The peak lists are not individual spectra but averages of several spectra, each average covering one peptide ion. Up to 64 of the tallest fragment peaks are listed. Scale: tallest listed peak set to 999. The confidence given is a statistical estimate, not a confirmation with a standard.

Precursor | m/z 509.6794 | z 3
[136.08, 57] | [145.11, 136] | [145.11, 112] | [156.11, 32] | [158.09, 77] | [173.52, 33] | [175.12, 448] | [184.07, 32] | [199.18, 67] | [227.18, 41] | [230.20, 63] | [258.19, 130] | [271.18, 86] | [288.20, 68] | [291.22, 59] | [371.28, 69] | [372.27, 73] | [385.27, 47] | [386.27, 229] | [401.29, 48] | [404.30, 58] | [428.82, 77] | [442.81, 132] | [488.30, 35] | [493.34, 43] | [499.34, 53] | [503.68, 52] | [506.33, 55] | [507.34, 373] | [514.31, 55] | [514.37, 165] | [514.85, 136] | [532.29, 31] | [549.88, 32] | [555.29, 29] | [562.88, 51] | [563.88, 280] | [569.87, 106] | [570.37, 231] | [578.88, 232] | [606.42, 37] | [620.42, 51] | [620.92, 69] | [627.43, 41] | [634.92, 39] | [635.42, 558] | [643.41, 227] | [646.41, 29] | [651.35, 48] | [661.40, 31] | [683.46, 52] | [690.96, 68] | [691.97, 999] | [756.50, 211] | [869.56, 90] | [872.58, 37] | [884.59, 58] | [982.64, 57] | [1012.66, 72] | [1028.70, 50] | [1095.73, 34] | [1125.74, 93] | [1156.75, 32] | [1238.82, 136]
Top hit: [iTRAQ4plex]-LIQK[iTRAQ4plex]IELILR
P(correct): 0.99
Chemical formula: C66[13C]6H131N17[15N]2O16
Monoisotopic mass: 1526.0163 Da
Matched intensity: 62%
Bond coverage: 9 of 9
Fragment assignments:
mz,ion
145.11,intact tag
158.09,y1-NH3
175.12,y1
199.18,int(LI-CO)
227.18,int(LI)
230.20,a1
258.19,b1
271.18,y2-NH3
288.20,y2
371.28,b2
386.27,b4++
401.29,y3
442.81,b5++
499.34,b3
503.68,precursor-H2O+++
507.34,b6++
514.37,y4
514.85,y7++
563.88,b7++
569.87,y8-H2O++
570.37,y8-NH3++
578.88,y8++
620.42,b8++
620.92,b8++ isotope
627.43,int(IQK[iTRAQ4plex]I)
635.42,y9++
643.41,y5
756.50,y6
1028.70,y7
1156.75,y8

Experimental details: Sample organism: Plasmodium falciparum. Ion dissociation was performed by HCD.